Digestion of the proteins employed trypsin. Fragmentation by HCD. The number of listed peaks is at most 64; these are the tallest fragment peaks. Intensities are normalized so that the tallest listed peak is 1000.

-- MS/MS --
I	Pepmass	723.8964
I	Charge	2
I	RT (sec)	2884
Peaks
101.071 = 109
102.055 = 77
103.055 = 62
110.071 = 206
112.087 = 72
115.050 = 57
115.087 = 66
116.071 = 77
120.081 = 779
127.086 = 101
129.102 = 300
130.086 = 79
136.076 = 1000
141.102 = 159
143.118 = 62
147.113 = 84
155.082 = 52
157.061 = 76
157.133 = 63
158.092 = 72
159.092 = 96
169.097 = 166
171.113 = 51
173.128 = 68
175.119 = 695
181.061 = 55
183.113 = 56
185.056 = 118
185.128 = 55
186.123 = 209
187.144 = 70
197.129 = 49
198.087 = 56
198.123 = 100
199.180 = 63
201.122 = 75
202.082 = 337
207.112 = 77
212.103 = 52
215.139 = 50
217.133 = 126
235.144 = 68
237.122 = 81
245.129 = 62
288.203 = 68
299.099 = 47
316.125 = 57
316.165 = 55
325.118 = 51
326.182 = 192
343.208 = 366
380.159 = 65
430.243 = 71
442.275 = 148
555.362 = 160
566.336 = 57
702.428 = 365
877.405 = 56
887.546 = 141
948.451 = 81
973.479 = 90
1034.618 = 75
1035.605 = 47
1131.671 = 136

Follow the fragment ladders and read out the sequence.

With a charge of 2+, the precursor at m/z 723.8964 amounts to 1445.778 Da as a neutral molecule.

y series read C-terminus first; origin at water plus a proton (19.018):
y1 175.119: +156.101 = R
y3 343.208: +168.089 = perhaps A + P (order unknown)
y4 442.275: +99.067 = V
y5 555.362: +113.087 = L/I
y6 702.428: +147.066 = F
y7 887.546: +185.118 = K(+57.02)
y8 1034.618: +147.072 = F
y9 1131.671: +97.053 = P
From: last y ion; to: whole peptide (MH+); difference: 315.11 = perhaps E + W (order unknown)

b series, N-terminal residue first, counted from a proton (1.007):
b2 202.082: +201.075 = perhaps N + S (order unknown)
b3 316.125: +114.043 = N

Result: <gap 201.075>NPFK[Carbamidomethyl]FLV<gap 168.089>R, incomplete where a mass is shown. Leu and Ile weigh the same, so both are written L.

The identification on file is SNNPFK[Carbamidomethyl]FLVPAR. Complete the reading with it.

201.075 = SN (calculated 201.075)
168.089 = PA (calculated 168.090)
The whole peptide comes to 1445.778 Da, against 1445.778 measured.

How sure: 90%
Explained peaks: y1 +R (175.119); y3 +PA (343.208); y4 +V (442.275); y5 +L (555.362); y6 +F (702.428); y7 +K[Carbamidomethyl] (887.546); y8 +F (1034.618); y9 +P (1131.671); y9²⁺ (566.336); b2 +SN (202.082); b3 +N (316.125); y1-NH3 (158.092); y3-NH3 (326.182); b2-NH3 (185.056); b3-NH3 (299.099); int(PA-CO) (141.102); int(PA) (169.097); int(VP) (197.129); int(NP) (212.103); int(PF-CO) (217.133); int(PF) (245.129); int(PFK[Carbamidomethyl]) (430.243); immonium R-NH3 (112.087); immonium F (120.081)